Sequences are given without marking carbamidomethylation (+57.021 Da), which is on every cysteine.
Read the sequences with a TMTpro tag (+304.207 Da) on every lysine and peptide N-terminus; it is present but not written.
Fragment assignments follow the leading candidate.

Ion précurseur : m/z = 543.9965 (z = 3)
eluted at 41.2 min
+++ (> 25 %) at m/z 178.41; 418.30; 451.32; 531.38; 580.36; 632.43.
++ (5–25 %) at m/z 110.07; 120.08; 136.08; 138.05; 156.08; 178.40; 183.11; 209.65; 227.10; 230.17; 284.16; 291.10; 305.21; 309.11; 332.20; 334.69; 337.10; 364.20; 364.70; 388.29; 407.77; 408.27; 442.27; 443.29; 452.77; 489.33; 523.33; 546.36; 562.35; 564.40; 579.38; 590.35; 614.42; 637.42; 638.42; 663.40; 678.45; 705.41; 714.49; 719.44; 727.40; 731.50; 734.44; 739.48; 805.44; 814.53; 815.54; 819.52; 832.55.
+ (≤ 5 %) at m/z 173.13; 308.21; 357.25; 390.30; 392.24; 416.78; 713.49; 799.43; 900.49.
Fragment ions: y1+ +K 451.32; y2+ +E 580.36; y3+ +M[+15.9949] 727.40; y3++ 364.20; b1+ +L 418.30; b2+ +I 531.38; b3+ +T 632.43; b4+ +V 731.50; b5+ +T 832.55; y2-H2O+ 562.35; y3-CH4SO+ 663.40; y3-CH4SO++ 332.20; y4-CH4SO+ 734.44; b3-H2O+ 614.42; b4-H2O+ 713.49; b5-H2O+ 814.53; a1+ 390.30; tag ion 305.21
Call: LITVTAM[+15.9949]EK (almost certain, 99%)
Mass error: +0.5 ppm
Matched intensity: 42%
Cleavages seen: 8 of 8
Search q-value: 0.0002
Source protein: GATOR1 complex protein NPRL2 (NPRL2, Q8WTW4)
Position in protein: 54-62
Organism: Homo sapiens
Precursor neutral mass: 1628.968 Da
Order not shown by the fragments: none

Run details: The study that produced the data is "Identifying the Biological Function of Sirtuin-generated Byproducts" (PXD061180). Derived from Homo sapiens. Experimental condition: strain: HCT116; material: cell lysate; extract: soluble fraction after 48-58 °C heat gradient; multiplexed treatments: water control, O-acetyl-ADP-ribose, ADP-ribose, nicotinamide, NAD, AMP (1 mM each). The proteins were cleaved with trypsin. Mass spectrometer: Orbitrap Fusion Lumos. Fragmentation method: HCD.